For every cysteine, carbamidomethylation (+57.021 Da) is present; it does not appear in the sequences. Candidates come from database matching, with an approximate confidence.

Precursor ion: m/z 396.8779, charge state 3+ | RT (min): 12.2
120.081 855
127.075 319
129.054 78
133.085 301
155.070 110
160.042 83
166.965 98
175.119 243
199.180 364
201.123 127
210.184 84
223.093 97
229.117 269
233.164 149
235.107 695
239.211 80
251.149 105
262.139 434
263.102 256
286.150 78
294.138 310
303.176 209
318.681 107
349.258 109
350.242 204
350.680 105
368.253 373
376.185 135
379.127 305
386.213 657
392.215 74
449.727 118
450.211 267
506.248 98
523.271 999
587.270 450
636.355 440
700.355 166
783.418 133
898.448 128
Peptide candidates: {"ILDFLHM[Oxidation]QR": "high"}
PTMs: oxidation on M7; Theoretical neutral mass: 1187.6121 Da; Mass error: -0.2 ppm; Share of listed intensity explained: 60%; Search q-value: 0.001; Cleavage: one end was not made by the enzyme; Order taken from the database: I1-F4
Identified fragments: 120.081: F immonium, 175.119: y1, 199.180: a2, 262.139: y4-CH4SO^2+, 286.150: y2-NH3, 294.138: y4^2+, 303.176: y2, 318.681: y5-CH4SO^2+, 350.680: y5^2+, 376.185: int(LDF), 386.213: y3-CH4SO, 450.211: y3, 523.271: y4-CH4SO, 587.270: y4, 636.355: y5-CH4SO, 700.355: y5, 783.418: y6-CH4SO, 898.448: y7-CH4SO

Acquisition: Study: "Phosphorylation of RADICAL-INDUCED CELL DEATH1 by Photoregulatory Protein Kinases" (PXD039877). The sample originates from Arabidopsis thaliana. The sample: material: recombinant GST-RCD1 protein; treatment: in vitro kinase assay with GST-PPK4; extract: TiO2 phosphopeptide enrichment. The protein sample was treated with trypsin for digestion. MS instrument: Q Exactive HF | fragmentation: HCD.